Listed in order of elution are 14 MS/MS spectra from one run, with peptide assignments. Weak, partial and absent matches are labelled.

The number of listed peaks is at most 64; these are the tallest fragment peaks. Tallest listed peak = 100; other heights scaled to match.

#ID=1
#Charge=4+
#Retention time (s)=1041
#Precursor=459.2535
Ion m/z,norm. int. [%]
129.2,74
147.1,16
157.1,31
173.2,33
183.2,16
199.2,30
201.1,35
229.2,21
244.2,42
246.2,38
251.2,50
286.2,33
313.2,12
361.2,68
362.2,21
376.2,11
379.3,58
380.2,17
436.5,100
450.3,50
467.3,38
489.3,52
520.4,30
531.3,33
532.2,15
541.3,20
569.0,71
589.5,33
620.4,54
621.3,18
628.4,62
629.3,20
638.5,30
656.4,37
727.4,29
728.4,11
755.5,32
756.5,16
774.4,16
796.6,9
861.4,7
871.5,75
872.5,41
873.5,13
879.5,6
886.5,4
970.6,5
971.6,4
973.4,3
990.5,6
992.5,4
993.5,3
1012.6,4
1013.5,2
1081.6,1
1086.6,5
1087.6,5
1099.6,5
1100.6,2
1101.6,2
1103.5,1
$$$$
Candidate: no confident match

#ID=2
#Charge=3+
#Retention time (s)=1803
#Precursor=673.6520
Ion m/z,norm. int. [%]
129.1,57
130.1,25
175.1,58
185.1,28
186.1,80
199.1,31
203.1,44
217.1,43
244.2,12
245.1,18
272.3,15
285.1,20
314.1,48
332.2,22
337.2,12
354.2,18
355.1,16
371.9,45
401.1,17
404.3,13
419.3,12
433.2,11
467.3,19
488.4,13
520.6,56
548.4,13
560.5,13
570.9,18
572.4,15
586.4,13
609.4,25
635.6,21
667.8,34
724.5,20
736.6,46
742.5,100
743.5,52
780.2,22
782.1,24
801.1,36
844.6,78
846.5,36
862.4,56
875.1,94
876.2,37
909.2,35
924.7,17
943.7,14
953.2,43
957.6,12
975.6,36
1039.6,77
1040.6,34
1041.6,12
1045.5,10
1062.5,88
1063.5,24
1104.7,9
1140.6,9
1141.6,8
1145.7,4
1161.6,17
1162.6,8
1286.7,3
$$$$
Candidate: DSESESDETPTVPQLKEK (99%)
Elemental formula: C83H135N21O37 | From protein: H/ACA ribonucleoprotein complex subunit DKC1 (Dkc1, Q9ESX5) | Species: Mus musculus
Annotation:
- y3, 404.3
- y6, 742.5
- y6 2+, 371.9
- y9, 1039.6
- y9 2+, 520.6
- y10, 1140.6
- y10 2+, 570.9
- y13 2+, 736.6
- y14 2+, 801.1
- y15 2+, 844.6
- y16 2+, 909.2
- b2, 203.1
- b3, 332.2
- b4, 419.3
- b5, 548.4
- y1-H2O, 129.1
- y6-H2O, 724.5
- y8-H2O, 924.7
- b2-H2O, 185.1
- b3-H2O, 314.1
- b4-H2O, 401.1
- a2, 175.1
- y11 2+ or y17 3+, 635.6
- p-H2O 3+, 667.8
- y6 M+1, 743.5
- y9 M+1, 1040.6
- y10 M+1, 1141.6

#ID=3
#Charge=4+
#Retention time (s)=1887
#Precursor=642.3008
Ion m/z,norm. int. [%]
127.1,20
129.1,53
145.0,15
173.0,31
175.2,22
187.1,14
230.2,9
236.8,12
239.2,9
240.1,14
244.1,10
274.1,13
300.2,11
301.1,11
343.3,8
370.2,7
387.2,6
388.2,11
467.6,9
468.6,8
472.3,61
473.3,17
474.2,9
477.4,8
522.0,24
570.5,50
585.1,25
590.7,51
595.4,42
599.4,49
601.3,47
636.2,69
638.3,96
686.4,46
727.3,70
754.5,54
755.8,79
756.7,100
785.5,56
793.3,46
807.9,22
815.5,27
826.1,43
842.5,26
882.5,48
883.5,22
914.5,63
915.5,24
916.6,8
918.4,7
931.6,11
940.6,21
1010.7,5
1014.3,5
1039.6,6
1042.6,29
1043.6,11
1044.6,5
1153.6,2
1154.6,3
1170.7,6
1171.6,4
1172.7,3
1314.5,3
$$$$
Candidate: GDQSWITKHDDSEDHTIEPLSR (99%)
Elemental formula: C108H164N32O41 | From protein: Zinc finger protein 185 (Zfp185, G5E8W8) | Species: Mus musculus
Annotation:
- y1, 175.2
- y4, 472.3
- y4 2+, 236.8
- y5, 601.3
- y7, 815.5
- y14 2+, 826.1
- y16 2+, 940.6
- y18 3+, 727.3
- b2, 173.0
- b3, 301.1
- b4, 388.2
- b14 2+, 807.9
- y2-H2O, 244.1
- y16-H2O 2+, 931.6
- b4-H2O, 370.2
- a2, 145.0
- y4 M+1, 473.3

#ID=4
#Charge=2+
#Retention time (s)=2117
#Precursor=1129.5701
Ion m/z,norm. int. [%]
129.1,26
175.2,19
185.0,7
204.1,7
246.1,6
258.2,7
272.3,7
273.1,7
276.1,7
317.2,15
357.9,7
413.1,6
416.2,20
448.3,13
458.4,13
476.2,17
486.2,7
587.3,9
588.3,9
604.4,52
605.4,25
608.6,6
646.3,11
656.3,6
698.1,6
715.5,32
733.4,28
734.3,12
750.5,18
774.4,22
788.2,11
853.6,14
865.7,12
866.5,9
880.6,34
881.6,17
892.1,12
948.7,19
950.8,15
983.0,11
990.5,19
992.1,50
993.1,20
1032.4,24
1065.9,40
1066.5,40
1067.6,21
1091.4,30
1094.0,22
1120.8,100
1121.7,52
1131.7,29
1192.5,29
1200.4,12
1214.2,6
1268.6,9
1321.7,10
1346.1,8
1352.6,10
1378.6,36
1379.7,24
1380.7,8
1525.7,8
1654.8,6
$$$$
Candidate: KFSLKEFGETTSEQTEVAAR (99%)
Elemental formula: C98H156N26O35 | From protein: Supervillin (Svil, Q8K4L3) | Species: Mus musculus
Annotation:
- y1, 175.2
- y2, 246.1
- y3, 317.2
- y4, 416.2
- y6, 646.3
- y7, 774.4
- y9, 990.5
- y10, 1091.4
- y11, 1192.5
- y12, 1321.7
- y13, 1378.6
- y14, 1525.7
- y15, 1654.8
- y16 2+, 892.1
- y17 2+, 948.7
- y18 2+, 992.1
- y19 2+, 1065.9
- b2, 276.1
- b4, 476.2
- b5, 604.4
- b6, 733.4
- b7, 880.6
- b9, 1066.5
- b11, 1268.6
- y18-H2O 2+, 983.0
- b2-H2O, 258.2
- b4-H2O, 458.4
- b5-NH3, 587.3
- b6-H2O, 715.5
- a4, 448.3
- p-H2O 2+, 1120.8
- b5 M+1, 605.4
- b6 M+1, 734.3
- b7 M+1, 881.6
- b9 M+1, 1067.6
- y13 M+1, 1379.7

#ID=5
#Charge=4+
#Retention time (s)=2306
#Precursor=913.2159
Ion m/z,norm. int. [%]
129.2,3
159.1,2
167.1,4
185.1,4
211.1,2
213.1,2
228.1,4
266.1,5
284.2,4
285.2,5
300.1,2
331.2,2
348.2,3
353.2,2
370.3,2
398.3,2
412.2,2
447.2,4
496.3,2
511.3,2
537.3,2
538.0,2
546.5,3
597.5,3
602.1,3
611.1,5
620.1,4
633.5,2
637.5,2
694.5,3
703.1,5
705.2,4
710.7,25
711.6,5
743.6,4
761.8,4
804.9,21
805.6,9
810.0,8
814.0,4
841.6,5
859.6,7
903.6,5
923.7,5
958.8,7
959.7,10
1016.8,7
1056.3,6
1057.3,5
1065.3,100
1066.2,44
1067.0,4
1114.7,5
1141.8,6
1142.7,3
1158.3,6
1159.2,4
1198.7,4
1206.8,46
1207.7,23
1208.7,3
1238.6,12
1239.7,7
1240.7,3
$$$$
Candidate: LNGIAKGPGLSTEPSVPDAQVSTRPSQSAGNADVNSK (98%)
Elemental formula: C152H253N47O57 | From protein: 28S rRNA (cytosine-C(5))-methyltransferase (Nop2, Q922K7) | Species: Mus musculus
Annotation:
- y3, 348.2
- y4, 447.2
- y18 2+, 923.7
- y21 2+, 1065.3
- y21 3+, 710.7
- y22 2+, 1114.7
- y23 2+, 1158.3
- y24 2+, 1206.8
- y24 3+, 804.9
- b2, 228.1
- b3, 285.2
- b4, 398.3
- b6, 597.5
- b13, 1238.6
- y1-H2O, 129.2
- b17 2+ or y16 2+, 810.0
- b13 M+1, 1239.7

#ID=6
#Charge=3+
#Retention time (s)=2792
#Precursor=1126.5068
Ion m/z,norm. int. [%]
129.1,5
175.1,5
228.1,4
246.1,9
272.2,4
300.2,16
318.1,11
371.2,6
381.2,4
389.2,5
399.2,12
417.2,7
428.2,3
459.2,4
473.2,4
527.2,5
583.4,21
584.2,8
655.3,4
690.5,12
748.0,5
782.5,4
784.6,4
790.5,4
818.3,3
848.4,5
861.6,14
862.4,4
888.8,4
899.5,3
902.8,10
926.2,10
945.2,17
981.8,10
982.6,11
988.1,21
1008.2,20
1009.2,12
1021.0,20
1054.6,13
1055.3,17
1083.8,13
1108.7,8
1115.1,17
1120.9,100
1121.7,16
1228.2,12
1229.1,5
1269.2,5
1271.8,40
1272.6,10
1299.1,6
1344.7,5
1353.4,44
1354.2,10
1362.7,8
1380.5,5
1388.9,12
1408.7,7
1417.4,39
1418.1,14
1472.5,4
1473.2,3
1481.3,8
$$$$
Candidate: ESTVQGAYSSEEMKEGGIDVDTFQEREEAR (99%)
Elemental formula: C139H217N39O57S | From protein: General transcription factor IIE subunit 1 (Gtf2e1, Q9D0D5) | Species: Mus musculus
Annotation:
- y1, 175.1
- y2, 246.1
- y7 2+, 459.2
- y9 2+, 583.4
- y11 2+, 690.5
- y12 2+, 748.0
- y15 2+, 861.6
- y18 2+, 1055.3
- y21 2+, 1228.2
- y22 2+, 1271.8
- y23 2+, 1353.4
- y23 3+, 902.8
- y24 2+, 1388.9
- y25 2+, 1417.4
- y25 3+, 945.2
- y26 2+, 1481.3
- y26 3+, 988.1
- y27 3+, 1021.0
- y28 3+, 1054.6
- y29 3+, 1083.8
- b3, 318.1
- b4, 417.2
- y2-H2O, 228.1
- y7-H2O, 899.5
- y11-NH3, 1362.7
- b3-H2O, 300.2
- b4-H2O, 399.2
- b5-H2O, 527.2
- b7-H2O, 655.3
- b8-H2O, 818.3
- a4, 389.2
- y16 2+ or y24 3+, 926.2
- p-H2O 3+, 1120.9

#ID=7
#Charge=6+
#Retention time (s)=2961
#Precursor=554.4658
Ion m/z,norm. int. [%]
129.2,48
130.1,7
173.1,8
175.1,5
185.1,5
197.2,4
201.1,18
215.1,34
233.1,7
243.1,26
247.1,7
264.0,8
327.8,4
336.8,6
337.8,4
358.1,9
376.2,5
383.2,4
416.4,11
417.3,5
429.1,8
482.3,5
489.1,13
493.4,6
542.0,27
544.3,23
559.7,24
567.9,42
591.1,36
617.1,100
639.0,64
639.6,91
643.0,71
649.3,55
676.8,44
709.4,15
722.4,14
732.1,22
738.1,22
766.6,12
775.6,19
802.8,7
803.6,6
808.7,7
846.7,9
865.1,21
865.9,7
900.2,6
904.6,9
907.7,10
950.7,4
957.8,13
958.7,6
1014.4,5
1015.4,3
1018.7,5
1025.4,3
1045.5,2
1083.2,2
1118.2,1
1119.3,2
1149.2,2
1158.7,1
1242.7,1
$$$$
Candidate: no confident match

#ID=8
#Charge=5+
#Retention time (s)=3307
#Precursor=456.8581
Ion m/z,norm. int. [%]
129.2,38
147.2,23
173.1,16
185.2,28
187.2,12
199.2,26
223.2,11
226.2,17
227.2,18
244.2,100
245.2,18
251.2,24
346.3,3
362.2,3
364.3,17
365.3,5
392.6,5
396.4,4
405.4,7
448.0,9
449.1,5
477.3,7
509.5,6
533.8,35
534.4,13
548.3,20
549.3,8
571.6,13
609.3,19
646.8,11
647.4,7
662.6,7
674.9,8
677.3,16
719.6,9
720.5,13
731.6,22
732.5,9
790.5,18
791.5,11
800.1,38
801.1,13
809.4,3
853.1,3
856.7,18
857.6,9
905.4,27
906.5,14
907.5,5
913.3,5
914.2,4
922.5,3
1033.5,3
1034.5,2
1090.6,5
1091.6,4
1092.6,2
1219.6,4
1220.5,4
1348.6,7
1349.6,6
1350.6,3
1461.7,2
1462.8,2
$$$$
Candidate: VLLLHLEEGKDLEYRLDPK (99%)
Elemental formula: C104H170N26O31 | From protein: Unconventional myosin-Va (Myo5a, Q99104) | Species: Mus musculus
Annotation:
- y1, 147.2
- y2, 244.2
- y6 2+, 396.4
- y8, 1033.5
- y12, 1462.8
- y14 2+, 853.1
- b15 2+, 905.4
- y1-H2O, 129.2
- y2-H2O, 226.2
- y2-NH3, 227.2
- a2, 185.2
- a5, 548.3
- a7, 790.5
- y8 M+1, 1034.5

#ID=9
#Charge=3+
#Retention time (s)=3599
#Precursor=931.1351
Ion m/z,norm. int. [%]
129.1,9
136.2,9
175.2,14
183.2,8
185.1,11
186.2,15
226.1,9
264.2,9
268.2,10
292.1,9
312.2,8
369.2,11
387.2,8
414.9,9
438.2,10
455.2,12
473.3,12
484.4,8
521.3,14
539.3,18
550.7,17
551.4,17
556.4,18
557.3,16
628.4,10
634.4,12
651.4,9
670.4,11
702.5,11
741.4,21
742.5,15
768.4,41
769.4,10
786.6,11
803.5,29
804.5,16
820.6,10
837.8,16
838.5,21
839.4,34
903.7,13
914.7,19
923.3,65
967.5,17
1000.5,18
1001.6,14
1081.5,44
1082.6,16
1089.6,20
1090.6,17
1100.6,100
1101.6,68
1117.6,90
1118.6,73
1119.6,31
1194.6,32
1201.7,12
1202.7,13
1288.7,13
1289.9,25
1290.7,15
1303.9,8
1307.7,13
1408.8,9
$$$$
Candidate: RQDDLISCSVPSTTSTPTVTSAAGLQR (90%)
Elemental formula: C114H195N35O44S | From protein: Protein phosphatase 1 regulatory subunit 12A (Ppp1r12a, Q9DBR7) | Species: Mus musculus
Annotation:
- y1, 175.2
- y4, 473.3
- y7, 702.5
- y8, 803.5
- y11, 1100.6
- y12, 1201.7
- y13, 1288.7
- b5, 628.4
- b6, 741.4
- b7 2+, 414.9
- b10, 1117.6
- b12 2+, 651.4
- y4-H2O, 455.2
- b2-NH3, 268.2
- b9-H2O, 1000.5
- a1, 129.1
- y8 M+1, 804.5
- b9-H2O M+1, 1001.6
- y11 M+1, 1101.6
- b10 M+1, 1118.6

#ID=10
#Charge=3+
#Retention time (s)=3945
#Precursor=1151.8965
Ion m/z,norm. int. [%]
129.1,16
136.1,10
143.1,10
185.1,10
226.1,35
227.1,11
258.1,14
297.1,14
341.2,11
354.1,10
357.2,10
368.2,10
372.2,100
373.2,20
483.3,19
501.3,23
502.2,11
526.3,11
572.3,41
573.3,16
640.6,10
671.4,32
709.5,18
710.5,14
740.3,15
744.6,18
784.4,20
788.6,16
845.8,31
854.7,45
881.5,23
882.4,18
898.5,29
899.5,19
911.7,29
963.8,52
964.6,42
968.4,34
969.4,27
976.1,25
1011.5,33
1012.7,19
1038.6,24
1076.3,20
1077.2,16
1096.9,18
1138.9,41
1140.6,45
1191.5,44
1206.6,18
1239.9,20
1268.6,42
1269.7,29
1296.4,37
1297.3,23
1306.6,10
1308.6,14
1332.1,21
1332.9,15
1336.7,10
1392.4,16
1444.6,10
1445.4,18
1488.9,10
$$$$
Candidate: TTQENGHISPENQGVDITTYQELNLVAEPQK (90%)
Elemental formula: C147H233N41O55 | From protein: Condensin complex subunit 2 (Ncaph, Q8C156) | Species: Mus musculus
Annotation:
- y3, 372.2
- y4, 501.3
- y5, 572.3
- y6, 671.4
- y7, 784.4
- y8, 898.5
- y9, 1011.5
- y10, 1140.6
- y11, 1268.6
- b9, 968.4
- b12, 1308.6
- b16 2+, 854.7
- b25 2+, 1392.4
- y1-H2O, 129.1
- y2-NH3, 258.1
- y3-H2O, 354.1
- y4-H2O, 483.3
- y27-H2O 2+, 1488.9
- b2-H2O, 185.1
- a7, 740.3
- b16-H2O 2+ or b16-NH3 2+, 845.8
- b8 or y8-NH3, 881.5
- imm(Y), 136.1
- y3 M+1, 373.2
- y5 M+1, 573.3
- y8 M+1, 899.5
- y9 M+1, 1012.7
- y11 M+1, 1269.7

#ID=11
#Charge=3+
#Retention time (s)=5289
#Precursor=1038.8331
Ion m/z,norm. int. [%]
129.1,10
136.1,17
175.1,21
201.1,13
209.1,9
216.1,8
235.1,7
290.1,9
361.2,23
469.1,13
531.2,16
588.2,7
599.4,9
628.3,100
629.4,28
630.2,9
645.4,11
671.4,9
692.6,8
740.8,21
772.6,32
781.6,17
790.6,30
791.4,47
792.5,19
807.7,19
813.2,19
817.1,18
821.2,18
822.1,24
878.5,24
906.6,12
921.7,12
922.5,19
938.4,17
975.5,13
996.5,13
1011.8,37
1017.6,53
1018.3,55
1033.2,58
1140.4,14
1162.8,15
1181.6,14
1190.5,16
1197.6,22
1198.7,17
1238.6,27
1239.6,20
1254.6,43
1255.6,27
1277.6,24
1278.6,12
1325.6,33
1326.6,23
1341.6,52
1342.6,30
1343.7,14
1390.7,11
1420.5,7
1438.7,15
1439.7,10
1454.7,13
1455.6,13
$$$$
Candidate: no peptide assigned

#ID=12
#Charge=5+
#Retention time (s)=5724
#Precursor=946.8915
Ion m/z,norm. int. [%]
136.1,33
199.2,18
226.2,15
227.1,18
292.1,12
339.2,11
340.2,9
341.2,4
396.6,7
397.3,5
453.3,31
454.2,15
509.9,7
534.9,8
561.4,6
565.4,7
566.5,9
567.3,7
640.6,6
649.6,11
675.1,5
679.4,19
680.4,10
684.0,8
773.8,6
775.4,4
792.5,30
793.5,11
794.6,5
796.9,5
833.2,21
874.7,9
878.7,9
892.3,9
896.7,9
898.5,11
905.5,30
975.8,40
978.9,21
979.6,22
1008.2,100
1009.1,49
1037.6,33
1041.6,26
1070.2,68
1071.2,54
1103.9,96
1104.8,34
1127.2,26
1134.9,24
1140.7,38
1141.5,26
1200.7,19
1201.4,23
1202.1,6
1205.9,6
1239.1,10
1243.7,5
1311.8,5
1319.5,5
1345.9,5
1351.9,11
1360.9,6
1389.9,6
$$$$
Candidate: GNPKLHTPMYFFLSHLSFLDICYSSVFTPKLLQILIM(+15.99)EDR (60%)
Annotation:
- y4, 566.5
- y5, 679.4
- y6, 792.5
- y7, 905.5
- y7 2+, 453.3
- b4, 397.3
- b4 2+, 199.2
- y6-NH3, 775.4
- imm(Y), 136.1
- y5 M+1, 680.4
- y6 M+1, 793.5

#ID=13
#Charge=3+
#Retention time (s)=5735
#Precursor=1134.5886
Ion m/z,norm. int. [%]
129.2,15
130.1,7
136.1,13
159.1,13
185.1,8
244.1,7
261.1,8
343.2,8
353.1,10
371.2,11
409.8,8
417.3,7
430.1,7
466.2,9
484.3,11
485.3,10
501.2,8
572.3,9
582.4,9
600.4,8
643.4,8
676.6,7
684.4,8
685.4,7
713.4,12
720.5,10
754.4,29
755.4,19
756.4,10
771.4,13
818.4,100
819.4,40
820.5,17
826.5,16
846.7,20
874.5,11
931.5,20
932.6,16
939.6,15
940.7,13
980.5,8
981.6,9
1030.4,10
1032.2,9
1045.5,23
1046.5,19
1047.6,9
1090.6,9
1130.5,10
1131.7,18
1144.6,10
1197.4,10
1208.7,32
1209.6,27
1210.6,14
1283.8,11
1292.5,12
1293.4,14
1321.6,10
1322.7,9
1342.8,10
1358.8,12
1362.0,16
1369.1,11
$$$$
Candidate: not identified

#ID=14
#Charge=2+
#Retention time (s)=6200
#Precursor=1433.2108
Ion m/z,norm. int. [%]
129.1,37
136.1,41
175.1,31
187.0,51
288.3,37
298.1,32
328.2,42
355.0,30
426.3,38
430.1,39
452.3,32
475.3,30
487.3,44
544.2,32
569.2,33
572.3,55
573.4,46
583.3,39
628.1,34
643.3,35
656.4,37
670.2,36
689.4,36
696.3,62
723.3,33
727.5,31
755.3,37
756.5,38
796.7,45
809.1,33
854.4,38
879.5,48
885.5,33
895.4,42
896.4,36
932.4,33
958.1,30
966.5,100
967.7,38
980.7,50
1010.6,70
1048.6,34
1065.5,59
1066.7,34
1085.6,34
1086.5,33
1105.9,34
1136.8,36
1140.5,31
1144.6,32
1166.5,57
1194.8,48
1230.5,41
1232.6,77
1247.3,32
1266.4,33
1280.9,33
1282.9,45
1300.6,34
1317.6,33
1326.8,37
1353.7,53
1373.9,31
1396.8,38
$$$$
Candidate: KDELLRIVSIASEESETDSSCSTPLR (85%)
Elemental formula: C118H201N33O47S | From protein: Trafficking protein, kinesin binding 2 (Trak2, Q6P9N8) | Species: Mus musculus
Annotation:
- y1, 175.1
- y2, 288.3
- y23 2+, 1247.3
- b6, 755.3
- b3-H2O, 355.0

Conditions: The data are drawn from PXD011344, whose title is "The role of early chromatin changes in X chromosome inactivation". The sample was prepared from Mus musculus. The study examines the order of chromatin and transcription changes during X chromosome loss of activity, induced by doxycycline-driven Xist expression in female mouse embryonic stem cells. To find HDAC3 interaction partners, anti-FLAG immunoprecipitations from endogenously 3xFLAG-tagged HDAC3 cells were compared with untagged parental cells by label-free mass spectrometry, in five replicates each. Experimental condition: strain: TX1072 female embryonic stem cell line or derived clone; material: embryonic stem cell nuclear extract; extract: anti-FLAG immunoprecipitation, on-bead digest. Protease for the digest: trypsin. Instrument and fragmentation method: Orbitrap Fusion, HCD. MS2 resolution: low (0.5 m/z tolerance).